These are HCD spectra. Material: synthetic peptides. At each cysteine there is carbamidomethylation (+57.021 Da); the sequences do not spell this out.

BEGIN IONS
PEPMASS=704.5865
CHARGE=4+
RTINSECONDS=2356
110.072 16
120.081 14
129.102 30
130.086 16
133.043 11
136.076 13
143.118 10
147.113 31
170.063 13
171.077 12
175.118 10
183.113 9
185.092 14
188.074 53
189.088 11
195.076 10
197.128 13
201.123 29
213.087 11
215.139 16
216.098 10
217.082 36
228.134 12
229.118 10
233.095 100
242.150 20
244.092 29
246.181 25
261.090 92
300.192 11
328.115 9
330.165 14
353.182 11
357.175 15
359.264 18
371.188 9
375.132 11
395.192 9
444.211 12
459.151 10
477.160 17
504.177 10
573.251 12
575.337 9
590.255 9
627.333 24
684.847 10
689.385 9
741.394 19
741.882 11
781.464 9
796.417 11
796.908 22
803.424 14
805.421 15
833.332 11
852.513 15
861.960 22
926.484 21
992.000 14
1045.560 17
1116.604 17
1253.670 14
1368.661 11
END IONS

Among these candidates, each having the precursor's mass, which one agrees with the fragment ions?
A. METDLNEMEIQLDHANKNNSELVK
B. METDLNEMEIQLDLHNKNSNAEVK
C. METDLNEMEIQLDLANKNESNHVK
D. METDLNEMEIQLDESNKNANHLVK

The answer is METDLNEMEIQLDHANKNNSELVK, option A. Looking at matched b and y ions, we get 21 for A, 15 for B, 15 for C and 16 for D.

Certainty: secure, 99%
Peak annotations: 233.095: a2; 261.090: b2; 217.082: internal TD; 147.113: y1; 129.102: y1-H2O; 244.092: internal NE; 201.123: internal DL-CO; 246.181: y2; 627.333: y11(2+); 796.908: y14-NH3(2+); 861.960: y15(2+); 926.484: y16(2+); 242.150: internal IQ; 741.394: y13(2+); 359.264: y3; 1116.604: y10; 1045.560: y9; 477.160: b4; 130.086: y1-NH3; 110.072: imm(H); 357.175: internal LNE; 805.421: y14(2+); 992.000: y17(2+); 1253.670: y11; 803.424: y7; 330.165: internal TDL; 228.134: internal LN; 444.211: internal TDLN; 189.088: internal TD-CO; 375.132: internal NEM; 796.417: y14-H2O(2+); 1368.661: y12; 833.332: b7; 459.151: b4-H2O; 504.177: internal NEME; 216.098: internal NE-CO; 229.118: internal DL; 684.847: y12(2+); 575.337: y5; 590.255: b5; 689.385: y6